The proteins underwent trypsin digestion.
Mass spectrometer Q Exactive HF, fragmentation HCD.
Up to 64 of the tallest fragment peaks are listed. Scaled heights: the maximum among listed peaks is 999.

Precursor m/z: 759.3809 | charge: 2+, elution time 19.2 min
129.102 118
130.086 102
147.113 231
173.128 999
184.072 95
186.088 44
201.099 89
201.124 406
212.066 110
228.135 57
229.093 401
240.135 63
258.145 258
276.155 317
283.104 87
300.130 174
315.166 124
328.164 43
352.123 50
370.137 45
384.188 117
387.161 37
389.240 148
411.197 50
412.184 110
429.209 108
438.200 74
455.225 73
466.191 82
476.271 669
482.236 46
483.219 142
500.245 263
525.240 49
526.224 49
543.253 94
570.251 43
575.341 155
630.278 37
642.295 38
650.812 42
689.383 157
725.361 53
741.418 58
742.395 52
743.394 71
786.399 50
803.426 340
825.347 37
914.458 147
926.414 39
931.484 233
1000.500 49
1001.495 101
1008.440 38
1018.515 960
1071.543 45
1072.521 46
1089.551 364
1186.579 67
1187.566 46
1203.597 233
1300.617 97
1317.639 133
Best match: SLNNASQNNVSIEK
Assignment confidence: 99%
PTMs: none
Elemental formula: C61H104N20O25
Cleavages seen: 12 of 13
Observed mass: 1516.747 Da
Order not fixed by the main ion series: S1-L2
Fragment annotation: 129.102 (y1-H2O), 130.086 (y1-NH3), 147.113 (y1), 173.128 (a2), 186.088 (internal NA), 201.099 (internal NN-CO), 201.124 (b2), 228.135 (internal LN), 229.093 (internal NN), 258.145 (y2-H2O), 276.155 (y2), 300.130 (internal NNA), 315.166 (b3), 328.164 (internal NNV), 387.161 (internal NNAS), 389.240 (y3), 411.197 (b4-H2O), 412.184 (b4-NH3), 429.209 (b4), 476.271 (y4), 482.236 (b5-H2O), 483.219 (b5-NH3), 500.245 (b5), 570.251 (b6-NH3), 575.341 (y5), 650.812 (y12-NH3²⁺), 689.383 (y6), 786.399 (y7-NH3), 803.426 (y7), 914.458 (y8-NH3), 931.484 (y8), 1000.500 (y9-H2O), 1001.495 (y9-NH3), 1018.515 (y9), 1071.543 (y10-H2O), 1072.521 (y10-NH3), 1089.551 (y10), 1186.579 (y11-NH3), 1203.597 (y11), 1300.617 (y12-NH3), 1317.639 (y12)